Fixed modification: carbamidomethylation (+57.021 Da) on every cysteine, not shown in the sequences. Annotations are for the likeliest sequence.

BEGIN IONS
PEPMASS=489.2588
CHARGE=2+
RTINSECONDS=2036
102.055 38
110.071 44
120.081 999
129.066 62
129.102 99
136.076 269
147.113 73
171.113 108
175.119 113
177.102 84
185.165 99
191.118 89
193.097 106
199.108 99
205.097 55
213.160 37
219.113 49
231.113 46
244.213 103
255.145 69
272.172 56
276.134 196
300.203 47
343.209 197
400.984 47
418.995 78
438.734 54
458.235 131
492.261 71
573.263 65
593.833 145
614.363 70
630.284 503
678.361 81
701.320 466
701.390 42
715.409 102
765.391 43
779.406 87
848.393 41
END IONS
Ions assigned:
y1	175.119
y4	492.261
y6	678.361
y7	779.406
y8++	438.734
b2	199.108
y6-CH4SO	614.363
y7-CH4SO	715.409
a2	171.113
Rank 1: TPTSVIGM[Oxidation]R (fairly high, 90%)
Molecular formula: C40H72N12O14S
Precursor mass error: +1.9 ppm
Share of listed intensity explained: 15%
Bond coverage: 5 of 8
Observed mass: 976.503 Da

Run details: The sample was obtained from Entamoeba histolytica HM-1:IMSS. The study asks which proteins bind the Rho small GTPase EhRacM, a negative regulator of macropinocytosis in Entamoeba histolytica. HA-tagged EhRacM and an empty HA vector (mock) were expressed in trophozoites, crosslinked, and immunoprecipitated with anti-HA. Three independent co-IP pairs were analysed by shotgun proteomics. Conditions of this sample: strain: HM-1:IMSS; material: trophozoites; genotype: empty vector (pEhEx-HA mock); treatment: DSP crosslinking; medium: BIS medium; extract: anti-HA co-immunoprecipitation eluate. Proteins were subjected to digestion with trypsin. MS instrument: Orbitrap Fusion Lumos.